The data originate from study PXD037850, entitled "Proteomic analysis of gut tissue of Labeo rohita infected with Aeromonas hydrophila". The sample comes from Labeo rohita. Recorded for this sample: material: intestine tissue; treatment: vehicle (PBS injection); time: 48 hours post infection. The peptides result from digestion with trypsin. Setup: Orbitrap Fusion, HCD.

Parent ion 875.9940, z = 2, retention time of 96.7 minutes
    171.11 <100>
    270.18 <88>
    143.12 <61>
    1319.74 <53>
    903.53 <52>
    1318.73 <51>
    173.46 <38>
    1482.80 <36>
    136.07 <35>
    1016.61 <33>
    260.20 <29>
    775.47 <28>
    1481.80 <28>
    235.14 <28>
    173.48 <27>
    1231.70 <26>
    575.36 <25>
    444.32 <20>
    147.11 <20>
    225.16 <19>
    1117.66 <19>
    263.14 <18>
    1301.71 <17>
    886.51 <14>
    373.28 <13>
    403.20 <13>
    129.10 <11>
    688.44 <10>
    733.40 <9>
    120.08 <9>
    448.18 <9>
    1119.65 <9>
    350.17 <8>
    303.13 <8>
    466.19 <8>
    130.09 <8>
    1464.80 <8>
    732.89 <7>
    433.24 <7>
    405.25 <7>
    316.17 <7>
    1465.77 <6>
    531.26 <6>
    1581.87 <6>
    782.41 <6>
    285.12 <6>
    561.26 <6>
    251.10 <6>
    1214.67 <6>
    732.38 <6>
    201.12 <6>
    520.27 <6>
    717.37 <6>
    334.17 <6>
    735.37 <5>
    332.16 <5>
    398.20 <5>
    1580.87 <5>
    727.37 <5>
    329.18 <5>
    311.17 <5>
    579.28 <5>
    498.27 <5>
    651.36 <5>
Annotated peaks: 129.10 [y1-H2O] | 130.09 [y1-NH3] | 136.07 [imm Y] | 143.12 [a2] | 147.11 [y1] | 171.11 [b2] | 201.12 [SI internal] | 235.14 [VY-CO internal] | 251.10 [YS internal] | 260.20 [y2] | 263.14 [VY internal] | 270.18 [b3] | 285.12 [SNT-H2O internal] | 303.13 [SNT internal] | 311.17 [NTI-H2O internal] | 316.17 [IMA internal] | 329.18 [NTI internal] | 332.16 [VYS-H2O internal] | 350.17 [VYS internal] | 373.28 [y3] | 403.20 [SIMA internal] | 405.25 [a4] | 433.24 [b4] | 444.32 [y4] | 466.19 [YSNT internal] | 520.27 [b5] | 575.36 [y5] | 651.36 [y12-NH3²⁺] | 688.44 [y6] | 732.89 [y13-NH3²⁺] | 733.40 [y13-NH3²⁺ 13C] | 735.37 [b7] | 775.47 [y7] | 782.41 [y14-NH3²⁺] | 886.51 [y8-NH3] | 903.53 [y8] | 1016.61 [y9] | 1117.66 [y10] | 1214.67 [y11-NH3] | 1231.70 [y11] | 1301.71 [y12-NH3] | 1318.73 [y12] | 1319.74 [y12 13C] | 1481.80 [y13] | 1482.80 [y13 13C] | 1580.87 [y14] | 1581.87 [y14 13C]
Likeliest peptide: AVVYSNTIQSIMAIIK
Chance of being right: 99%
PTMs: none; Formula: C79H135N19O23S; Cleavages seen: 14 of 15; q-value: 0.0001